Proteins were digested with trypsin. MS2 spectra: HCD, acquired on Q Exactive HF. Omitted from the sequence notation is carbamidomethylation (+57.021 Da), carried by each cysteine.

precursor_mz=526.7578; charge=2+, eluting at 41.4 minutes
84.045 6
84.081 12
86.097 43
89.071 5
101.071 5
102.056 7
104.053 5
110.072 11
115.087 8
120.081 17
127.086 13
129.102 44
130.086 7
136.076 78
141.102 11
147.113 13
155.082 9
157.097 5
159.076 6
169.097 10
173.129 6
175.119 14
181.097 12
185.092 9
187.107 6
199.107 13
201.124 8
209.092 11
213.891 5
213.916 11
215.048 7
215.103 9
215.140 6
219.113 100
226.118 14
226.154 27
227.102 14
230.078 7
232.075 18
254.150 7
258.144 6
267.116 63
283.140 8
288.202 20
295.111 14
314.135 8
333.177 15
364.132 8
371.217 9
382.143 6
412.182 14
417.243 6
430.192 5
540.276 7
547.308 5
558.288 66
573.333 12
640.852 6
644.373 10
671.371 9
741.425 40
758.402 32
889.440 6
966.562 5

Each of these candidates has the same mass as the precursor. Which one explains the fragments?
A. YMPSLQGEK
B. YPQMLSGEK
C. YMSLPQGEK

Answer: C
Counting the matched b and y ions gives 5 for A, 3 for B and 8 for C.

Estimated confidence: 99%
Assigned peaks: 136.08: immonium Y, 558.29: y5, 267.12: a2, 129.10: y1-18, 86.10: immonium L/I, 758.40: y7, 333.18: y3, 412.18: int. PQGE, 295.11: b2, 147.11: y1, 84.08: immonium K-17, 671.37: y6, 283.14: int. PQG, 364.13: b3-18, 130.09: y1-17, 102.06: immonium E, 540.28: y5-18, 889.44: y8, 382.14: b3, 258.14: y2-18, 84.05: immonium E-18, 101.07: immonium Q, 104.05: immonium M